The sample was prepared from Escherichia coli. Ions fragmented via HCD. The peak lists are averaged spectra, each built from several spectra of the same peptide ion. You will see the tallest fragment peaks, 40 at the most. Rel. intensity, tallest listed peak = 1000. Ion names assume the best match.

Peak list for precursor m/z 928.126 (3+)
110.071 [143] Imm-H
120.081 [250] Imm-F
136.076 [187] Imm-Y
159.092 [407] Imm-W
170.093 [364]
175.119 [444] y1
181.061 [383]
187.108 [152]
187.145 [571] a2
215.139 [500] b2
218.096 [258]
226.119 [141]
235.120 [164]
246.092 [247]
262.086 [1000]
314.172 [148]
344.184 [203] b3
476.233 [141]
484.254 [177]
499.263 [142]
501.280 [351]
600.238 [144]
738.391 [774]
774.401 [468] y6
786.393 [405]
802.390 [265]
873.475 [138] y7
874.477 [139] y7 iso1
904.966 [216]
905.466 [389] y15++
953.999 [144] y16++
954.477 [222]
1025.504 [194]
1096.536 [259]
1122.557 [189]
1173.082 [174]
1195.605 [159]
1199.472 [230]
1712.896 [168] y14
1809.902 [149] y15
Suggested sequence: TLEWATSSPPPF[Deamidated]YNFAVVPHVHER - 90%
Chemical formula: C131H184N32O36
Calculated mass: 2781.3551 Da
Explained intensity: 38%
Bonds covered: 8 of 23
Residues whose order the peaks leave open: T1-L2, W4-S8, P11-V17, P19-E23